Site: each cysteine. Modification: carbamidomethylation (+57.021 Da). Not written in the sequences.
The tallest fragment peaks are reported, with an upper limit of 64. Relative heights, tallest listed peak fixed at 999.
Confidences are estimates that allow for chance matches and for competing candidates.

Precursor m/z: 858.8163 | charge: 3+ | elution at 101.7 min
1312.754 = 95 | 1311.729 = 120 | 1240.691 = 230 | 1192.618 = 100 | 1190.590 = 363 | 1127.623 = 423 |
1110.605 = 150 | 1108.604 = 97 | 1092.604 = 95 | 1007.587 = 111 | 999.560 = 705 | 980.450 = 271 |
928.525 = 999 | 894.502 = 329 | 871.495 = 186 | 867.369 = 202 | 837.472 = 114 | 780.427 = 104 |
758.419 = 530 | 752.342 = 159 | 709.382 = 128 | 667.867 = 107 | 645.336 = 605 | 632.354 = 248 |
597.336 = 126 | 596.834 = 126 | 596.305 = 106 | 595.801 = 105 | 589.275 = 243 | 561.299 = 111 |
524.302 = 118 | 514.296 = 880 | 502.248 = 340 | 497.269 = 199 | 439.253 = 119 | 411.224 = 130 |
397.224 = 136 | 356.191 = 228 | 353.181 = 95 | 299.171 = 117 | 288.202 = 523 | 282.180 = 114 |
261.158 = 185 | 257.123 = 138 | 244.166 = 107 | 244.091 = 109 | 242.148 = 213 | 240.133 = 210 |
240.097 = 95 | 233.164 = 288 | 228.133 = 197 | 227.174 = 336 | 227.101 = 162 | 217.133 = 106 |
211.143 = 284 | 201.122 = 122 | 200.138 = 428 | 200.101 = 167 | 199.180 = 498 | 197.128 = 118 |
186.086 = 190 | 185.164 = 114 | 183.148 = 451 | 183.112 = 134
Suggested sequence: NLQKPLAEIGQAALQAGLLMPELR (confidence 0.99)
Modified residues: none
Elemental formula: C114H196N32O33S
Theoretical neutral mass: 2573.4363 Da
Mass error: -3.6 ppm
Explained intensity: 68%
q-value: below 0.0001
Protein match: Putative ATP-dependent DNA helicase Lhr (NITMOv2_1042, A0A0K2G950)
Residues: 91-114
Organism: Nitrospira moscoviensis
Marked peaks:
1312.754 = 95 "unassigned" | 1311.729 = 120 "y_12+" | 1240.691 = 230 "y_11+" | 1192.618 = 100 "unassigned" | 1190.590 = 363 "unassigned" | 1127.623 = 423 "y_10+" |
1110.605 = 150 "unassigned" | 1108.604 = 97 "unassigned" | 1092.604 = 95 "unassigned" | 1007.587 = 111 "b_9+" | 999.560 = 705 "y_9+" | 980.450 = 271 "unassigned" |
928.525 = 999 "y_8+" | 894.502 = 329 "b_8+" | 871.495 = 186 "y_7+" | 867.369 = 202 "unassigned" | 837.472 = 114 "unassigned" | 780.427 = 104 "unassigned" |
758.419 = 530 "y_6+" | 752.342 = 159 "unassigned" | 709.382 = 128 "unassigned" | 667.867 = 107 "b_13++" | 645.336 = 605 "y_5+" | 632.354 = 248 "b_12++" |
597.336 = 126 "b_11++ isotope" | 596.834 = 126 "b_11++" | 596.305 = 106 "unassigned" | 595.801 = 105 "unassigned" | 589.275 = 243 "unassigned" | 561.299 = 111 "unassigned" |
524.302 = 118 "int PLAEI" | 514.296 = 880 "y_4+" | 502.248 = 340 "unassigned" | 497.269 = 199 "y_4-NH3+" | 439.253 = 119 "unassigned" | 411.224 = 130 "int PLAE" |
397.224 = 136 "unassigned" | 356.191 = 228 "b_3+" | 353.181 = 95 "unassigned" | 299.171 = 117 "int IGQ" | 288.202 = 523 "y_2+" | 282.180 = 114 "int PLA" |
261.158 = 185 "unassigned" | 257.123 = 138 "int GQA" | 244.166 = 107 "unassigned" | 244.091 = 109 "unassigned" | 242.148 = 213 "int LQ" | 240.133 = 210 "unassigned" |
240.097 = 95 "unassigned" | 233.164 = 288 "unassigned" | 228.133 = 197 "b_2+" | 227.174 = 336 "int LL" | 227.101 = 162 "int PE" | 217.133 = 106 "unassigned" |
211.143 = 284 "int PL" | 201.122 = 122 "unassigned" | 200.138 = 428 "a_2+" | 200.101 = 167 "int QA" | 199.180 = 498 "int LL-CO" | 197.128 = 118 "unassigned" |
186.086 = 190 "int GQ" | 185.164 = 114 "unassigned" | 183.148 = 451 "int PL-CO" | 183.112 = 134 "unassigned"

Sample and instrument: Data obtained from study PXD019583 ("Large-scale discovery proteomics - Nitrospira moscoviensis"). Sample organism: Nitrospira moscoviensis. Recorded for this sample: run type: fraction series; strain: M-1; genome: NZ_CP011801.1; material: cells; medium: NOB mineral salts medium with nitrite; setting: membrane bioreactor, steady state; extract: soluble protein fraction, high pH reversed-phase fractionated; fraction: high pH fraction 8. Enzymatic digestion was performed using trypsin. Recorded on Q Exactive.